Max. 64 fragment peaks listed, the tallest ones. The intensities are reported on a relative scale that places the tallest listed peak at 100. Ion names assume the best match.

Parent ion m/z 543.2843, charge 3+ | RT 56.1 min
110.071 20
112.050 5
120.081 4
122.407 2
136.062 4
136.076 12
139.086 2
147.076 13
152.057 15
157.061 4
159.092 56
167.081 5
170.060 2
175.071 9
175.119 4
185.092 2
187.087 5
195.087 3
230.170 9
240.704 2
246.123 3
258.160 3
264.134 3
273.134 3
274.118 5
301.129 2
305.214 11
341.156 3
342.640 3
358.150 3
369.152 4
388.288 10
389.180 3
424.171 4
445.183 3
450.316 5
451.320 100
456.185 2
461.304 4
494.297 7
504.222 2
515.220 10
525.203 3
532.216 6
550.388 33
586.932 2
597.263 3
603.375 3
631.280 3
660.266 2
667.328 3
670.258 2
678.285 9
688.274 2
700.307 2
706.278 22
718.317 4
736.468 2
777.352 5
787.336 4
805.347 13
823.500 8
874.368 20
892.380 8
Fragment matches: 451.320 is y1; 159.092 is immonium W; 550.388 is y2; 706.278 is b7; 874.368 is b9-H2O; 110.071 is immonium H; 805.347 is b8; 147.076 is a2; 136.076 is immonium Y; 305.214 is cleaved tag; 678.285 is a7; 175.071 is b2; 892.380 is b9; 823.500 is y4; 274.118 is int. SW; 777.352 is a8; 787.336 is b8-H2O; 157.061 is b2-H2O; 369.152 is int. SSGH; 246.123 is int. SW-CO; 525.203 is b6-H2O; 445.183 is int. SGHY; 195.087 is int. GH; 273.134 is int. HY-CO; 358.150 is int. GHY; 736.468 is y3; 688.274 is b7-H2O; 301.129 is int. HY
Leading candidate: SSSSGHYVSWVK[TMTpro] - near certain, 99%
PTMs: a TMTpro tag on K12 | Formula: C67[13C]7H111N17[15N]2O22 | Theoretical neutral mass: 1626.8327 Da | Matched intensity: 72% | Backbone bonds with an ion: 6 of 11 | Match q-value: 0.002 | Protein match: Ubiquitin carboxyl-terminal hydrolase (Usp14, Q5U2N2) | Species: Rattus norvegicus | Observed mass: 1626.831 Da | Order not fixed by the main ion series: S3-Y7

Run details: The sample material stems from Rattus norvegicus. Proteolysis was carried out with trypsin. Analysis was carried out on Q Exactive HF.